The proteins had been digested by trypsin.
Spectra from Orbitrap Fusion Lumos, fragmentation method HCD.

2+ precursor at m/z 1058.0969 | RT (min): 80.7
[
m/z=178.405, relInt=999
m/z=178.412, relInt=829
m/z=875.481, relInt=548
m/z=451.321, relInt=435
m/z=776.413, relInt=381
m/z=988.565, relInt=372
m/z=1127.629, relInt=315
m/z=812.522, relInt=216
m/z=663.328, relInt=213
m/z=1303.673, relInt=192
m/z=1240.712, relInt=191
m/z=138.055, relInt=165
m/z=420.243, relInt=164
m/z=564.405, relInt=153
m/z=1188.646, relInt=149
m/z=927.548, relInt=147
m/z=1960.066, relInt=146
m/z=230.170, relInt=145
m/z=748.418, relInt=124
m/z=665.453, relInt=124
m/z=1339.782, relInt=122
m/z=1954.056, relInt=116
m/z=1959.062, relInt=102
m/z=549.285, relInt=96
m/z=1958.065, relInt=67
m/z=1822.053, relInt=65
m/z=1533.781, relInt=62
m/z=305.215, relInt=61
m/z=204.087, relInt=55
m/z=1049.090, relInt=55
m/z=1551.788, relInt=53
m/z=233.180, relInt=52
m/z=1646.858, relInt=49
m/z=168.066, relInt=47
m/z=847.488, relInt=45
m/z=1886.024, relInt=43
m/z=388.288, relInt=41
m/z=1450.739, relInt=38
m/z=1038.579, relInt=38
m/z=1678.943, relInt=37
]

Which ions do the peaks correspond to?
mz,ion
305.215,whole tag
420.243,b1
451.321,y1
549.285,b2
564.405,y2
663.328,b3
665.453,y3
748.418,a4
776.413,b4
812.522,y4
847.488,a5
875.481,b5
927.548,y5
988.565,b6
1038.579,y6-H2O
1049.090,prec-H2O 2+
1127.629,y7
1188.646,b8
1240.712,y8
1303.673,b9
1339.782,y9
1450.739,b10
1533.781,b11-H2O
1551.788,b11
1646.858,b12-H2O

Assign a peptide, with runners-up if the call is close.
(+304.21)-DENIVIAEDFTIK(+304.21) (almost certain)

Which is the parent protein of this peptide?
PAS domain-containing serine/threonine-protein kinase (PASK, Q96RG2), residues 1131 to 1143.

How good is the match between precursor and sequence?
Calculation gives m/z 1058.0951, hence an error of +1.7 ppm.

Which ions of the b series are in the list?
b1, b2, b3, b4, b5, b6, b8, b9, b10 and b11.